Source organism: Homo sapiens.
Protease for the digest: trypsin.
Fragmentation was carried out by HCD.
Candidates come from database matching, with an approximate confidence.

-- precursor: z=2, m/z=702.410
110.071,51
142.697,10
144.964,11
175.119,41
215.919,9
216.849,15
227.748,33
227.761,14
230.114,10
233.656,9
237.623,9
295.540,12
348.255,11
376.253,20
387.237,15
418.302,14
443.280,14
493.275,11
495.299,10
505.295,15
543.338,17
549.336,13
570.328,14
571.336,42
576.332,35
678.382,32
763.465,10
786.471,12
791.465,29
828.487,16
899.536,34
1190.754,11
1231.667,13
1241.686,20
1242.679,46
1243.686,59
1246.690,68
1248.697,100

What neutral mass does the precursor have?
1402.805 Da, i.e. (m/z − 1.00728) × 2.

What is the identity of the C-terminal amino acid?
Arginine, symbol R.

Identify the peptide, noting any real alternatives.
(tmtpro)-AEAPLLTQTR
Match confidence: 0.99

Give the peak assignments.
* 175.119 = y1
* 348.255 = a1
* 376.253 = b1
* 505.295 = b2
* 576.332 = b3
* 786.471 = b5
* 828.487 = y7
* 899.536 = b6

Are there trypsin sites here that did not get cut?
None were missed.

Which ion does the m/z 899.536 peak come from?
m/z 899.536 is identified as b6, representing the first 6 residues (AEAPLL), charge 1+.